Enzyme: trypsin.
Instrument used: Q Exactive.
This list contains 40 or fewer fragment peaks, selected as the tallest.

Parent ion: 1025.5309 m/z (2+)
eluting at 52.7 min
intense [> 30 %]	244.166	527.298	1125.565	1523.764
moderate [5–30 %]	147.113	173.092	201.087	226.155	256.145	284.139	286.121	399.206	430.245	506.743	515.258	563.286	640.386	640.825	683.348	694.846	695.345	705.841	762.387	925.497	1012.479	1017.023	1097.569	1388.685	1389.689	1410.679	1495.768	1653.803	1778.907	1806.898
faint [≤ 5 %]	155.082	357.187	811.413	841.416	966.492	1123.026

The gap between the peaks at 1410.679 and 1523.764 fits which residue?
The residue matching the gap of 113.085 is leucine or isoleucine (L/I), residue mass 113.084.

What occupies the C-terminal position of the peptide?
Lysine, K.

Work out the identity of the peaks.
147.113  y1 +K
244.166  y2 +P
430.245  y3 +W
527.298  y4 +P
640.386  y5 +L
925.497  y8 +PGM
357.187  b3 +RAE
515.258  b5 +SA
683.348  b7 +PA
841.416  b9 +SA
1012.479  b12 +GGG
506.743  b12++
1125.565  b13 +L
563.286  b13++
1410.679  b16 +PGM
705.841  b16++
1523.764  b17 +L
762.387  b17++
1806.898  b19 +PW
226.155  y2-H2O
811.413  y7-NH3
1097.569  a13
1495.768  a17
1778.907  a19
1017.023  precursor-NH3++
155.082  PG internal
173.092  AE-CO internal
201.087  AE internal
256.145  PW-CO internal
284.139  PW internal
286.121  PGM internal
399.206  LPGM internal

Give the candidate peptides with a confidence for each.
RAESAPASAGGGLPGMLPWPK
How sure: very strong, 99%

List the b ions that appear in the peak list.
b3, b5, b7, b9, b12, b13, b16, b17 and b19.